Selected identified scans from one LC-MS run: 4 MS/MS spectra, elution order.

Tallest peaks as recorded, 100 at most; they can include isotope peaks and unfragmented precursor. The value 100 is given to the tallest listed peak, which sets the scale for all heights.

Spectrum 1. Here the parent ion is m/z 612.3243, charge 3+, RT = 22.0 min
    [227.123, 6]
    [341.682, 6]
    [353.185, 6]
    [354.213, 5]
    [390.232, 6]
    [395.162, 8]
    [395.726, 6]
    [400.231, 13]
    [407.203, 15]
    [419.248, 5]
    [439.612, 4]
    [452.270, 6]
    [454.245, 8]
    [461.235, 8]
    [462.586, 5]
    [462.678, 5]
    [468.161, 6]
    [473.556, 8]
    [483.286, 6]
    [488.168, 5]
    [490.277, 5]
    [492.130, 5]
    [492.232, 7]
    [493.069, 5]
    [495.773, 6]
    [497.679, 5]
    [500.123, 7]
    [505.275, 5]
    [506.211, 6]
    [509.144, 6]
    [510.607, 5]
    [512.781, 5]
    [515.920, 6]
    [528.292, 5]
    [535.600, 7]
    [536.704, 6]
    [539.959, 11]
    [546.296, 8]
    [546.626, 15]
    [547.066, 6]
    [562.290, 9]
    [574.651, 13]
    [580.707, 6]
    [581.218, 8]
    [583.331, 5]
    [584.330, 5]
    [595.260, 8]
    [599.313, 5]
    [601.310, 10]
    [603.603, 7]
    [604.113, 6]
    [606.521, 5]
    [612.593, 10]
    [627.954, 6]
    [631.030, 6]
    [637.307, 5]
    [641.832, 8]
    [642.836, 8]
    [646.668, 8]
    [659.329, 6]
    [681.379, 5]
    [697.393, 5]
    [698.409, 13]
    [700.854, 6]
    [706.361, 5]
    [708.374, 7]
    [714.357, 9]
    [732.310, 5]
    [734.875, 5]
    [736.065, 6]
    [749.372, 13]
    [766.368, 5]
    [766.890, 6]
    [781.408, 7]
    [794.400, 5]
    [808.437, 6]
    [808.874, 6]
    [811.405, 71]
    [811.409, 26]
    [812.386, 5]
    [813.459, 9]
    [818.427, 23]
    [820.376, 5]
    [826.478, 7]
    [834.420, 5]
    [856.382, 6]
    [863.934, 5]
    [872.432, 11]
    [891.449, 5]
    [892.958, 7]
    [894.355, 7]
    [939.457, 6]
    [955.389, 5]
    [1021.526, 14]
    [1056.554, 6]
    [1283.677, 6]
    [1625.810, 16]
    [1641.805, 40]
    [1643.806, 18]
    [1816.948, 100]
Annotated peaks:
- 400.231: y3
- 528.292: y4
- 714.357: y6
- 811.405: y7
- 939.457: y8
- 641.832: y11(2+)
- 818.427: y14(2+)
- 512.781: b9(2+)
- 766.890: b14(2+)
- 461.235: y8-H2O(2+)
- 1021.526: y9-NH3
- 407.203: b4-H2O
- 1643.806: b15-NH3
- 354.213: int(PQK)
Candidate sequences:
  QAPQKPFVQPDAQPQR, 0.99
Theoretical neutral mass: 1833.9486 Da
Bonds covered: 8 of 15

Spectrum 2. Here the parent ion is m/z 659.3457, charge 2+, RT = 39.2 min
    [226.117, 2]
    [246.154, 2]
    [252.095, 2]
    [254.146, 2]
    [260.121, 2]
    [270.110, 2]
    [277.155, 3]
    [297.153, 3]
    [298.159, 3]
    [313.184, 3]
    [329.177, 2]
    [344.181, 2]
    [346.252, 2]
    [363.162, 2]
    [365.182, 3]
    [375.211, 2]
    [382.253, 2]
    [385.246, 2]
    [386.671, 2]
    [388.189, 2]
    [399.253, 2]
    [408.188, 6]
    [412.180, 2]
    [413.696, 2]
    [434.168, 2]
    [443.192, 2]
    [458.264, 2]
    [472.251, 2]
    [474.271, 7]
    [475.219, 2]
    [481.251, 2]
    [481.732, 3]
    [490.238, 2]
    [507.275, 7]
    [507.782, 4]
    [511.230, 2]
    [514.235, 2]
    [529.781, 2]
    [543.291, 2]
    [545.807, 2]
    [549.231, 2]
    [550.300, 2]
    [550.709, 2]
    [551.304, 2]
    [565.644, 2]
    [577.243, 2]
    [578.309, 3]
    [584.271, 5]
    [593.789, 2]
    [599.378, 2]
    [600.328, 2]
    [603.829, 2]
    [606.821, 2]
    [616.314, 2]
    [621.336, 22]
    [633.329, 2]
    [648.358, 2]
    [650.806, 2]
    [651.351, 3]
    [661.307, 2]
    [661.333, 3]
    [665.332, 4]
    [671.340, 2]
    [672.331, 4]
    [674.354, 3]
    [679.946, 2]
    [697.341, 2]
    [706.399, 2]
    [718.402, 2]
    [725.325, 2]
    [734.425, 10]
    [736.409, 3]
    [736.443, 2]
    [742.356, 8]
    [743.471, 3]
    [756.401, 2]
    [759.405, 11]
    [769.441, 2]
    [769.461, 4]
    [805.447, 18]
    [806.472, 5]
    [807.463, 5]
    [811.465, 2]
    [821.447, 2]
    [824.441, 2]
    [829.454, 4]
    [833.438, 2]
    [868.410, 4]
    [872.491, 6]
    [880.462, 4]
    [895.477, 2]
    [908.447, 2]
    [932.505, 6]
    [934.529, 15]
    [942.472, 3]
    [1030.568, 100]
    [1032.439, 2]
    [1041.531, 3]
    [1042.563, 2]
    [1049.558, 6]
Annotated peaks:
- 246.154: y2
- 474.271: y4
- 621.336: y5
- 734.425: y6
- 805.447: y7
- 1030.568: y9
- 584.271: b6
- 697.341: b7
- 458.264: y8-H2O(2+)
- 507.275: y9-NH3(2+)
- 270.110: b3-H2O
- 260.121: a3
- 226.117: int(PQ)
- 297.153: int(PQA)
- 412.180: int(GEPQ)
- 672.331: int(PQALFD)
- 507.782: y9-NH3(2+) M+1
Candidate sequences:
  TGEPQALFDLAR, 0.99
Theoretical neutral mass: 1316.6725 Da
Bonds covered: 6 of 11

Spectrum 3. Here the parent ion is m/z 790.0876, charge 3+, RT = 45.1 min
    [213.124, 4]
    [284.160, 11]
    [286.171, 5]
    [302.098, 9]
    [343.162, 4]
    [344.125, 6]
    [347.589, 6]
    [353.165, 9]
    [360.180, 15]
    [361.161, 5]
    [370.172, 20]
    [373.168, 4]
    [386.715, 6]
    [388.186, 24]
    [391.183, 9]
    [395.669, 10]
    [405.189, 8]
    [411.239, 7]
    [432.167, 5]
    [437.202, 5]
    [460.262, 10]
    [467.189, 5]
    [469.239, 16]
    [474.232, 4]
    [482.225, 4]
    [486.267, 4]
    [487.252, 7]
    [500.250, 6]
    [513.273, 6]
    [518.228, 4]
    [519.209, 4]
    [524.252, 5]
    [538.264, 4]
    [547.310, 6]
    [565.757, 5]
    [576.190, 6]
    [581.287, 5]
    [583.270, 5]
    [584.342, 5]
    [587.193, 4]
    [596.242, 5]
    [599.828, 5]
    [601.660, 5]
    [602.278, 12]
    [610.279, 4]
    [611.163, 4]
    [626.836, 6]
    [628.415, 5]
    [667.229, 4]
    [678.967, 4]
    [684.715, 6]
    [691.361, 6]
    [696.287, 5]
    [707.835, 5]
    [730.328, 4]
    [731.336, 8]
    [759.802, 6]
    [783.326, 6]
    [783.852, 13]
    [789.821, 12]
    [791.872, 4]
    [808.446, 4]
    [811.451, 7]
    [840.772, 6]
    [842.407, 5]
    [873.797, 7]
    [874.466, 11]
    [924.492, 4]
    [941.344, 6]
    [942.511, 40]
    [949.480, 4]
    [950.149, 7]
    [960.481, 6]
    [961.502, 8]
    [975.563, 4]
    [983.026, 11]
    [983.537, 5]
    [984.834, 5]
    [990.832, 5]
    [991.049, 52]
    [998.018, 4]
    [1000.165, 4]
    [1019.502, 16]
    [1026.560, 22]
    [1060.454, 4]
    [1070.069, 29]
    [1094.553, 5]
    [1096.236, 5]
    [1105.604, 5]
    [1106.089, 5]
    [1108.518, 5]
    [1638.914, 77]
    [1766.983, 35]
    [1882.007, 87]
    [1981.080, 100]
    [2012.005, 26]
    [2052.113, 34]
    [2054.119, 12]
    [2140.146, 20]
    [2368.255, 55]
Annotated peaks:
- 1638.914: y14
- 1766.983: y15
- 1882.007: y16
- 1981.080: y17
- 991.049: y17(2+)
- 2052.113: y18
- 1026.560: y18(2+)
- 1070.069: y19(2+)
- 1105.604: y20(2+)
- 388.186: b5
- 487.252: b6
- 602.278: b7
- 730.328: b8
- 811.451: y14-NH3(2+)
- 370.172: b5-H2O
- 469.239: b6-H2O
- 2368.255: p
- 343.162: int(VDQ)
- 486.267: int(TDRI)
Candidate sequences:
  TGASAVDQPLAQLIVDETDRIR, 0.90
Theoretical neutral mass: 2367.2394 Da
Bonds covered: 7 of 21

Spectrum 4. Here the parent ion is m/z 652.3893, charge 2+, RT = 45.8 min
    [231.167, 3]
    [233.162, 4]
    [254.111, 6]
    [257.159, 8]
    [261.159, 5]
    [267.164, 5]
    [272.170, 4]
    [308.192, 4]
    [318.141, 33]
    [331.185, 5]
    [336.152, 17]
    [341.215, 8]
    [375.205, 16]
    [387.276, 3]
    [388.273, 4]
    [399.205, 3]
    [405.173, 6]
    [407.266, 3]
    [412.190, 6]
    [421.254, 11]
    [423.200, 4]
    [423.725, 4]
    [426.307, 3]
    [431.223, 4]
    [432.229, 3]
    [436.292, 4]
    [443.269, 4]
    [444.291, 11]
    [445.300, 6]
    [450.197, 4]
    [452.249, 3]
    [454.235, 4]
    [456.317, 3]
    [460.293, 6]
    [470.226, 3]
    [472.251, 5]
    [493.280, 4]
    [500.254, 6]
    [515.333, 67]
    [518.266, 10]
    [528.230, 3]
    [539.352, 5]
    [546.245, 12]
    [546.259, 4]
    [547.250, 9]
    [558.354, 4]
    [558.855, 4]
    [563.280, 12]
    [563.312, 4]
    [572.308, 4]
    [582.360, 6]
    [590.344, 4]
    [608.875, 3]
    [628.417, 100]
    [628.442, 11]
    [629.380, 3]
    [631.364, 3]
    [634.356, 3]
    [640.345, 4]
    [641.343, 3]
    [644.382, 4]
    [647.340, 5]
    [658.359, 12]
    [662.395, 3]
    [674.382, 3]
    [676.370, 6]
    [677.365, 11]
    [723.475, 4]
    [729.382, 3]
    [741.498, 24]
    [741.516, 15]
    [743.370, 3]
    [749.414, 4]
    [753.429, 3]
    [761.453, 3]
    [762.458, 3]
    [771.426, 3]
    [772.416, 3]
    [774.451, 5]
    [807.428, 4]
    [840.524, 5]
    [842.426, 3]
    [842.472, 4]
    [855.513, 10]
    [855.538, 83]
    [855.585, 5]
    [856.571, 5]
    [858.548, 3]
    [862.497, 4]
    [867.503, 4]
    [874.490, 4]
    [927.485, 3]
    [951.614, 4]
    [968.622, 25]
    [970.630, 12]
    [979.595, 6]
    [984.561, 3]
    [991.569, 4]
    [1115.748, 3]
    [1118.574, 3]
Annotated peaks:
- 387.276: y3
- 444.291: y4
- 515.333: y5
- 628.417: y6
- 741.498: y7
- 855.538: y8
- 968.622: y9
- 558.354: y10(2+)
- 608.875: y11(2+)
- 336.152: b3
- 563.280: b5
- 676.370: b6
- 257.159: y2-NH3
- 951.614: y9-NH3
- 318.141: b3-H2O
- 431.223: b4-H2O
- 546.259: b5-NH3
- 658.359: b6-H2O
- 771.426: b7-H2O
- 772.416: b7-NH3
- 842.472: b8-H2O
- 261.159: int(FI)
- 375.205: int(FIN)
- 558.855: y10(2+) M+1
Candidate sequences:
  STFINILAGLVR, 0.99
Theoretical neutral mass: 1302.7660 Da
Bonds covered: 9 of 11

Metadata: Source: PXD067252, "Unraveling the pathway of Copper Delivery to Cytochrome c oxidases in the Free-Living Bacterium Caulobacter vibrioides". The analysed material came from Caulobacter vibrioides NA1000. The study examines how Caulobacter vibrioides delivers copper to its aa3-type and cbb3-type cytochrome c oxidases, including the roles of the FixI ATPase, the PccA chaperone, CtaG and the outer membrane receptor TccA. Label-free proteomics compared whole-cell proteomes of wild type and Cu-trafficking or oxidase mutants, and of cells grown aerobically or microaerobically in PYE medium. Recorded for this sample: strain: NA1000; material: whole cells. Proteins were proteolysed with trypsin. Note that the instrument was timsTOF Pro.